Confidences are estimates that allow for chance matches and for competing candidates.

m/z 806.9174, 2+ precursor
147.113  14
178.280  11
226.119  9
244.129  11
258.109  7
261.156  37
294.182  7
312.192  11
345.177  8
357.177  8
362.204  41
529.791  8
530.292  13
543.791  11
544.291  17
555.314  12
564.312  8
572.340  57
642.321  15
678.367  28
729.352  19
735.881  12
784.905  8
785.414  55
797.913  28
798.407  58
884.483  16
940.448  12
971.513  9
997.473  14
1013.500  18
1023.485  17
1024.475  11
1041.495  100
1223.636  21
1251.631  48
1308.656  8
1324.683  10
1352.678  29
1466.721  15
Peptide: [Carbamyl]-VDVERSPGGTPLTNK
P(correct): 0.90
Other possibilities: nothing close
Modified residues: carbamylation on the N-terminus
Monoisotopic mass: 1611.8216 Da
Intensity explained: 82%
Cleavages seen: 11 of 14
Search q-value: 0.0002
Protein: Proline-rich protein 11 (PRR11, Q96HE9)
Residues: 302-316
Order not fixed by the main ion series: P7-G9, P11-L12
What each peak is: y1 (147.113), y2-17 (244.129), b2 (258.109), y2 (261.156), TPL-18 internal (294.182), TPL internal (312.192), y3-17 (345.177), b3 (357.177), y3 (362.204), y5-17 (555.314), y11^2+ (564.312), y5 (572.340), b5 (642.321), y13^2+ (678.367), b6 (729.352), y14^2+ (735.881), p-18^2+ (797.913), p-17^2+ (798.407), y9 (884.483), b9 (940.448), y10 (971.513), a10 (1013.500), b10-18 (1023.485), b10-17 (1024.475), b10 (1041.495), a12 (1223.636), b12 (1251.631), a13 (1324.683), b13 (1352.678), b14 (1466.721)

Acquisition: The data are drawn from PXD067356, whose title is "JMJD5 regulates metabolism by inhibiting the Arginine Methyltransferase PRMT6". Species listed for the study: Homo sapiens and Mus musculus. Sample conditions: genotype: JMJD5 wild type. Protein cleavage by trypsin. Instrument and fragmentation method: Orbitrap Fusion Lumos, HCD.